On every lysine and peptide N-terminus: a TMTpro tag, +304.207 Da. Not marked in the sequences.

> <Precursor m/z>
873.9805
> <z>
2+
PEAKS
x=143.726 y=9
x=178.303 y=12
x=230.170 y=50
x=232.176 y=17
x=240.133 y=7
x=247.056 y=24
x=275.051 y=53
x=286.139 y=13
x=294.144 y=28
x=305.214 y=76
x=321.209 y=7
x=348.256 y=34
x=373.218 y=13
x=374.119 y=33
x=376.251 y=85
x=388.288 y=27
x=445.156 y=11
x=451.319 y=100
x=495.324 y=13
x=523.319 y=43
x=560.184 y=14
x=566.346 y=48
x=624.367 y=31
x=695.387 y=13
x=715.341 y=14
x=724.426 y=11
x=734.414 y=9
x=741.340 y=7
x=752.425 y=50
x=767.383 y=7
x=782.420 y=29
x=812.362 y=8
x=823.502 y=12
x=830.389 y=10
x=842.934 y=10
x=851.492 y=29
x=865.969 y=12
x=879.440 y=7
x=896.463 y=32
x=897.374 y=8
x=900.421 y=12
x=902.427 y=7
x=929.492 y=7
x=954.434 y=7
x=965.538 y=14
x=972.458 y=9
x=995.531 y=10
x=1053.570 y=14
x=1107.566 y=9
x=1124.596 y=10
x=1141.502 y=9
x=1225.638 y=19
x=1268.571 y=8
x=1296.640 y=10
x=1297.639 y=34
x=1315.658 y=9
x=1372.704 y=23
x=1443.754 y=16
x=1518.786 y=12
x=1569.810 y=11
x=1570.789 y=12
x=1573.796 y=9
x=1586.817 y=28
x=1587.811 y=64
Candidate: AFTQVNSEDK
Probability: 0.99
Calculated monoisotopic mass: 1745.9445 Da
Bonds covered: 9 of 9
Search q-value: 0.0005
Protein: Large ribosomal subunit protein eL8 (Rpl7a, P12970)
Residues: 203-212
Protein's organism: Mus musculus
Order not shown by the fragments: none
Ion assignments: y(1) +K = 451.32; y(2) +D = 566.35; y(3) +E = 695.39; y(4) +S = 782.42; y(5) +N = 896.46; y(6) +V = 995.53; b(1) +A = 376.25; b(2) +F = 523.32; b(3) +T = 624.37; b(4) +Q = 752.43; b(5) +V = 851.49; b(6) +N = 965.54; b(9) +SED = 1296.64; y(5)-NH3 = 879.44; b(4)-H2O = 734.41; a(1) = 348.26; a(2) = 495.32; a(4) = 724.43; a(5) = 823.50; cleaved tag = 305.21

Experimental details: Source organism: Mus musculus. Recorded for this sample: strain: C57BL/6J; genotype: wild type; mixed in run: ages 6, 15, 24 and 30 months. Digestion was done with trypsin. Spectrometer: Orbitrap Fusion Lumos.